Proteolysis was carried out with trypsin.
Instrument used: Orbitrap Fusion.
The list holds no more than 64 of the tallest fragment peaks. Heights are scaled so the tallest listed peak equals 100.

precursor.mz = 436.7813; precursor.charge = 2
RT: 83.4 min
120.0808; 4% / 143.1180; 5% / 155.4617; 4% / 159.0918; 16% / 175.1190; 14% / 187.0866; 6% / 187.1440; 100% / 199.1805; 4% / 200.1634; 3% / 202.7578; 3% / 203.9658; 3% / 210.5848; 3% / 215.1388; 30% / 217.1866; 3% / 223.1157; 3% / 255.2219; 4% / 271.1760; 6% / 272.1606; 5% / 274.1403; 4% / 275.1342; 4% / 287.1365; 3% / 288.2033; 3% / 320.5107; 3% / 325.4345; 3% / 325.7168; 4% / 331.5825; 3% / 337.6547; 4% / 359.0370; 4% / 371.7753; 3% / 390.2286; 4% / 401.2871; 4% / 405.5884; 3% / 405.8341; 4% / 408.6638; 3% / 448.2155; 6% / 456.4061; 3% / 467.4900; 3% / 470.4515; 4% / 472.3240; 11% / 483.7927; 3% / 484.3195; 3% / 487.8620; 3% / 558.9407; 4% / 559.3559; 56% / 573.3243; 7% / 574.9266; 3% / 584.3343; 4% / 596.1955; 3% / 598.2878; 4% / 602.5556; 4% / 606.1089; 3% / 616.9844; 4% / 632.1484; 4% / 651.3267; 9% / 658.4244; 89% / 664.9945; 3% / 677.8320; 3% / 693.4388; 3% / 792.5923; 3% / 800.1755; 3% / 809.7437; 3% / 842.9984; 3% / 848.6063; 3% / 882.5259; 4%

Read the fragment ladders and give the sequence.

Precursor: m/z 436.7813; charge: 2+; neutral mass: 871.548 Da.

Start at 19.018 (water plus a proton) and follow the y series from the C-terminus:
y1 175.1190: +156.1012 = R
y2 288.2033: +113.0843 = L/I
y3 401.2871: +113.0838 = L/I
y4 472.3240: +71.0369 = A
y5 559.3559: +87.0319 = S
y6 658.4244: +99.0685 = V
Interval from the last y ion to the full peptide (MH+): 214.13 = tentatively L/I + T, order unknown

From these steps alone: [gap 214.13]VSALLR. L stands for leucine or isoleucine, which have the same mass.

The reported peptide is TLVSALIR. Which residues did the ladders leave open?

- TL: calculated 214.132, observed 214.13
Total: 871.549 Da calculated, 871.548 Da from the precursor.

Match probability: 0.99
Fragment annotation: 175.1190 y1+, 187.1440 a2+, 215.1388 b2+, 271.1760 y2-NH3+, 272.1606 SAL internal, 288.2033 y2+, 401.2871 y3+, 472.3240 y4+, 559.3559 y5+, 658.4244 y6+